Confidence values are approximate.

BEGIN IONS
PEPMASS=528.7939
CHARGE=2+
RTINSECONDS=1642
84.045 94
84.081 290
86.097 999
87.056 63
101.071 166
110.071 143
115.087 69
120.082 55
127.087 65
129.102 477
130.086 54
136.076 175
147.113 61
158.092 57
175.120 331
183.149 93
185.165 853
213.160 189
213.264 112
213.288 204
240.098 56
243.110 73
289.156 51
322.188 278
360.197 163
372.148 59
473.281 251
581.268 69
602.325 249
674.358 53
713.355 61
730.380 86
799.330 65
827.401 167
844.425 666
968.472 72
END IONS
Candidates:
1. VINQELANR (confidence 99%)
Formula: C44H77N15O15
Explained intensity: 66%
Cleavages seen: 7 of 8
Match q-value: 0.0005
Source protein: Mitochondrial proton/calcium exchanger protein (DPMN_163735, A0A9D4ETU7)
Position in protein: 577-585
Observed mass: 1055.573 Da
Residues the ladder does not order: V1-I2
Labelled peaks: immonium E-H2O at 84.05, immonium L/I at 86.10, immonium N at 87.06, immonium Q at 101.07, y1-NH3 at 158.09, y1 at 175.12, a2 at 185.17, b2 at 213.16, internal-NQ at 243.11, y2 at 289.16, y3 at 360.20, internal-NQE at 372.15, y4 at 473.28, y5 at 602.33, y6-NH3 at 713.36, y6 at 730.38, y7-NH3 at 827.40, y7 at 844.43

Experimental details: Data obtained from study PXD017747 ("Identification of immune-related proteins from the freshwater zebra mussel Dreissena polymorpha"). The analysed material came from Dreissena polymorpha. Protease used: trypsin. Instrument used: Q Exactive HF.